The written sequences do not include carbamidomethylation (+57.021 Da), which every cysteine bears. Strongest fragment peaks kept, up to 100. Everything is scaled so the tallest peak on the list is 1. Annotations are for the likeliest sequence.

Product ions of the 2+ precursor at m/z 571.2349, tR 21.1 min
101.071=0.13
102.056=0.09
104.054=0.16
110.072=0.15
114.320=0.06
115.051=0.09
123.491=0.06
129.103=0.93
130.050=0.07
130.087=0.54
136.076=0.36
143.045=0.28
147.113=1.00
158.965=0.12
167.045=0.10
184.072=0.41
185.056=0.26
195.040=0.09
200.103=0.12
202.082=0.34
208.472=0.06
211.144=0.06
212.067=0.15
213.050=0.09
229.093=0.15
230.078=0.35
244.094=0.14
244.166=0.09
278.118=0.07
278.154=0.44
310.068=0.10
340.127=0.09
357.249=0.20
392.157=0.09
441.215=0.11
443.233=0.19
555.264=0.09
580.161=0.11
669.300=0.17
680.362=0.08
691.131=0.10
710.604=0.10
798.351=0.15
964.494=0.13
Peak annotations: {"y1": 147.113, "y2": 278.154, "y3": 441.215, "y4": 555.264, "y5": 669.300, "y6": 798.351, "b2": 230.078, "y1-H2O": 129.103, "y1-NH3": 130.087, "b2-H2O": 212.067, "b2-NH3": 213.050, "a2": 202.082, "internal NN": 229.093, "internal NE": 244.094, "internal NNY": 392.157, "imm E": 102.056, "imm M": 104.054, "imm Y": 136.076}
Candidate: NDNENNYMK, 0.99
Modified residues: none
Mass error: +4.1 ppm
Share of listed intensity explained: 62%
Neutral mass: 1140.455 Da
Order taken from the database: N1-D2

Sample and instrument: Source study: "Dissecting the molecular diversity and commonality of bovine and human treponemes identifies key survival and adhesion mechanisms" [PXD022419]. Experimental condition: material: cell pellet. The proteins underwent trypsin digestion. What were the spectra measured on? Q Exactive.